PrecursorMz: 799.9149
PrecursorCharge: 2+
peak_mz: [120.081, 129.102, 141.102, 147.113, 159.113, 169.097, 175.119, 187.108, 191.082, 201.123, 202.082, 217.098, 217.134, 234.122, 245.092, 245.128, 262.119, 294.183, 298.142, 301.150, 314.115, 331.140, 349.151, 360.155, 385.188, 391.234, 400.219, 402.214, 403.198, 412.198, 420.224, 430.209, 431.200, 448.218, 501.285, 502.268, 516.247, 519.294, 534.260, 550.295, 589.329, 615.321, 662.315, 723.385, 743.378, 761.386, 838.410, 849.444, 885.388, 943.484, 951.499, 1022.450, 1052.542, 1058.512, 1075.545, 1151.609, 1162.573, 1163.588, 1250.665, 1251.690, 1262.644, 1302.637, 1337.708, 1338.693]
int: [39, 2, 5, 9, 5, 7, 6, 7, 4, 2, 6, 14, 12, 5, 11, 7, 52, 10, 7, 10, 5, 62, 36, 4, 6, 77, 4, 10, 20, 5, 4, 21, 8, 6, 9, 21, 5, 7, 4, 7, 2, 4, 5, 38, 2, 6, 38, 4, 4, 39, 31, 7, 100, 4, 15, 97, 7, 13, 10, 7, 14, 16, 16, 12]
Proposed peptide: FNSVVTLN(deam)GFQPFK
ID confidence: confident
Modified residues: deamidation on N8
Calculated monoisotopic mass: 1597.8140 Da
Mass error: +0.8 ppm
Bonds covered: 11 of 13
Taxon: Trichoplusia ni
Neutral mass: 1597.815 Da
Marked peaks:
120.08: imm. F
129.10: y1-H2O
147.11: y1
159.11: SV-CO internal
169.10: SV-H2O internal
187.11: SV internal
201.12: VT internal
202.08: NS internal
217.13: PF-CO internal
234.12: a2
245.09: b2-NH3
245.13: PF internal
262.12: b2
294.18: y2
301.15: NSV internal
331.14: b3-H2O
349.15: b3
391.23: y3
400.22: NSVV internal
420.22: a4
430.21: b4-H2O
448.22: b4
501.29: y4-H2O
502.27: y4-NH3
519.29: y4
723.39: y6
838.41: y7
951.50: y8
1052.54: y9
1151.61: y10
1337.71: y12

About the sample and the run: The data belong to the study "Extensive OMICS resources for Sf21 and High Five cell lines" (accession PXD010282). The study covers Spodoptera frugiperda and Trichoplusia ni. Experimental condition: strain: High Five; material: cells; extract: tryptic peptides, high pH reversed-phase prefractionated; method: MaxQuant Andromeda peak list, HCD FTMS. Protease for the digest: trypsin. Charge deconvolution was applied to those fragments whose charge was readable.